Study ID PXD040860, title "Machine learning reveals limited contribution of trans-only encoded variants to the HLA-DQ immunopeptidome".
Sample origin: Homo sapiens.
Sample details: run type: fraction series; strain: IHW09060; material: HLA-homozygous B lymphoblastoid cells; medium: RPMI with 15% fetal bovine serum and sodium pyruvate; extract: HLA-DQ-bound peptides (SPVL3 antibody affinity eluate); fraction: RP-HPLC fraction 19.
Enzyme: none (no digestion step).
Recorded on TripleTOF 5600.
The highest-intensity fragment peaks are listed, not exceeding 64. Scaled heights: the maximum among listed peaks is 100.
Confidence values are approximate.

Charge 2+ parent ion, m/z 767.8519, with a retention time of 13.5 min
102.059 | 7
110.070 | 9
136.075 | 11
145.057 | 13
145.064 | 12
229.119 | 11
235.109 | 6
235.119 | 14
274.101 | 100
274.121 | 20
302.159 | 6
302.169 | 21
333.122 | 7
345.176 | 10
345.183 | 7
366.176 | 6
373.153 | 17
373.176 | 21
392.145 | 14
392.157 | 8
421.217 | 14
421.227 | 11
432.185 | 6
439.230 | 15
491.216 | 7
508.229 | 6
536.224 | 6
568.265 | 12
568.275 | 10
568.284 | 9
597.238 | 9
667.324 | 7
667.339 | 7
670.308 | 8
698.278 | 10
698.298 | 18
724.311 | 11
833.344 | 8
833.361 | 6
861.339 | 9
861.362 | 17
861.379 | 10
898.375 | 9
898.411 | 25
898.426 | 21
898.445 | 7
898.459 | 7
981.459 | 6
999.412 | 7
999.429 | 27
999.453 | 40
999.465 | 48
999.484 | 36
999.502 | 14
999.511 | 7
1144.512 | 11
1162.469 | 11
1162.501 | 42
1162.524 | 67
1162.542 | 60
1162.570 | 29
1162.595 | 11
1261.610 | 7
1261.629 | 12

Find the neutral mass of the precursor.
By the relation M = (m/z − 1.00728) × 2, M is 1533.689 Da.

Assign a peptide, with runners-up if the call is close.
SGEVYTCQVEHPSV - almost certain, 99%

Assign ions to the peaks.
m/z 110.070: H immonium
m/z 136.075: Y immonium
m/z 145.064: b2
m/z 274.101: b3
m/z 302.169: y3
m/z 333.122: internal TCQ
m/z 345.176: a4
m/z 366.176: internal VEH
m/z 373.176: b4
m/z 421.217: y4-18
m/z 432.185: internal TCQV
m/z 439.230: y4
m/z 491.216: y9-18^2+
m/z 536.224: b5
m/z 568.275: y5
m/z 667.339: y6
m/z 724.311: y13^2+
m/z 898.411: y8
m/z 981.459: y9-18
m/z 999.453: y9
m/z 1144.512: y10-18
m/z 1162.524: y10
m/z 1261.610: y11

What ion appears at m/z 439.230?
That's y4 at m/z 439.230, in other words the last 4 residues (HPSV), charge 1+.

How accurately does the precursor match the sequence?
The calculated m/z equals 767.8458; accordingly, the error equals +8.0 ppm.